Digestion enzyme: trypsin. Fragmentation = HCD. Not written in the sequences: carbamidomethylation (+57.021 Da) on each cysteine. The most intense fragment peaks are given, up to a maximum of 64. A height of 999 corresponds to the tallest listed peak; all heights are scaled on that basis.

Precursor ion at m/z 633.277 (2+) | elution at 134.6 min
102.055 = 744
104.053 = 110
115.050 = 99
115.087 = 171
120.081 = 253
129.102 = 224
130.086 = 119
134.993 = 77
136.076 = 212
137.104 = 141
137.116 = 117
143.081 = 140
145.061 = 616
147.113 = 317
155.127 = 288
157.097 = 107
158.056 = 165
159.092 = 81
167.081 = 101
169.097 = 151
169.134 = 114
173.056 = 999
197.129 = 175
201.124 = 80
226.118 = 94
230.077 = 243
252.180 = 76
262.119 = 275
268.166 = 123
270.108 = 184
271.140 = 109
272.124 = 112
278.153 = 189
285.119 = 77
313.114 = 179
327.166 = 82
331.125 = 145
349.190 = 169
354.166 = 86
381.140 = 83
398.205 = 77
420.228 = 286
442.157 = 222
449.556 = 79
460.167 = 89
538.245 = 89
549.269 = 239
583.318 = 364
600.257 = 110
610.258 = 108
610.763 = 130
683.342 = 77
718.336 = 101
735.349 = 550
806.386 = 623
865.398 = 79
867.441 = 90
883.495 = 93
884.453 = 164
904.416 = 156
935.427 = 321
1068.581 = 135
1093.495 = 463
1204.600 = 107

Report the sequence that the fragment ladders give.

The precursor is at m/z 633.277, its charge is 2+, and its neutral mass is 1264.539 Da.

In the y series, reading runs from the C-terminus and begins at water plus a proton (19.018):
y1 147.113: +128.095 = K
y2 278.153: +131.040 = M
y3 349.190: +71.037 = A
y4 420.228: +71.038 = A
y5 549.269: +129.041 = E
y6 735.349: +186.080 = W
y7 806.386: +71.037 = A
y8 935.427: +129.041 = E
y10 1093.495: +158.068 = a gap that fits A + S, or G + T (order open)
MH+ minus the last y ion: 172.05 = a gap that fits D + G (order open)

b ions, from the N-terminus, starting at a proton (1.007):
b ion 173.056: +172.049 = a gap that fits D + G (order open)
b ion 230.077: +57.021 = G
b ion 331.125: +101.048 = T
b ion 460.167: +129.042 = E

Putting the steps together: [172.049]GTEAWEAAMK. This is not a full sequence.

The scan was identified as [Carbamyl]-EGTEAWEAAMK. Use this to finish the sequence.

172.049: [Carbamyl]-E, 172.048 by calculation
Whole peptide: calculated 1264.539 Da, measured 1264.539.

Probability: 99%
Explained peaks: 102.06: immonium E, 104.05: immonium M, 115.09: AA-CO internal, 129.10: y1-H2O, 130.09: y1-NH3, 143.08: AA internal, 145.06: a1, 147.11: y1, 159.09: immonium W, 173.06: b1, 230.08: b2, 272.12: EAA internal, 278.15: y2, 313.11: b3-H2O, 331.13: b3, 349.19: y3, 420.23: y4, 442.16: b4-H2O, 460.17: b4, 538.25: y10-H2O++, 549.27: y5, 735.35: y6, 806.39: y7, 935.43: y8, 1093.50: y10